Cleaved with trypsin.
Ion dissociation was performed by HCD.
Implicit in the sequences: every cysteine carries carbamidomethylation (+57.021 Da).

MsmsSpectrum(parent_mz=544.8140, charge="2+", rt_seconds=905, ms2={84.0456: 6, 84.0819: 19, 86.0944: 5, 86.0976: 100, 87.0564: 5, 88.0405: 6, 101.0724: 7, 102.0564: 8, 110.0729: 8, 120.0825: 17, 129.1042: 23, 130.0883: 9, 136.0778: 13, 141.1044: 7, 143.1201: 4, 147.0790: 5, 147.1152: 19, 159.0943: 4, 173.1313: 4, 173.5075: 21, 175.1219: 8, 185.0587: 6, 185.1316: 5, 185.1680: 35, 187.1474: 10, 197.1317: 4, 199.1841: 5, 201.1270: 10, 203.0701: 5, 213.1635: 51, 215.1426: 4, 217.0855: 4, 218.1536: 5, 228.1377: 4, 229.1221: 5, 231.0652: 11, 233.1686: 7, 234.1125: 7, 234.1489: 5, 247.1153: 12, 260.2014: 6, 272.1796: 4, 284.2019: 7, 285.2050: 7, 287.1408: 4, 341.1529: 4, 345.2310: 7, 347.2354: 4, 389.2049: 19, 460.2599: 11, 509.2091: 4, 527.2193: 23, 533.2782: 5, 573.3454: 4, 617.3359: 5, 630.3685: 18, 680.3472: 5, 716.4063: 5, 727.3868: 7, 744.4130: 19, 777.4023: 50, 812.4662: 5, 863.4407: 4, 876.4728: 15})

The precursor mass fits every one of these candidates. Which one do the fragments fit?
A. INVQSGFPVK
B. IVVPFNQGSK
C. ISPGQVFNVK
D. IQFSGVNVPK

B fits best.

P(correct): 99%
Peaks accounted for: imm. Q-NH3 at 84.0456 | imm. K-NH3 at 84.0819 | imm. L/I at 86.0976 | imm. N at 87.0564 | imm. Q at 101.0724 | imm. F at 120.0825 | y1-H2O at 129.1042 | y1-NH3 at 130.0883 | y1 at 147.1152 | a2 at 185.1680 | internal VP at 197.1317 | b2 at 213.1635 | y2 at 234.1489 | y7^2 at 389.2049 | y5 at 533.2782 | y6 at 680.3472 | y7 at 777.4023 | y8 at 876.4728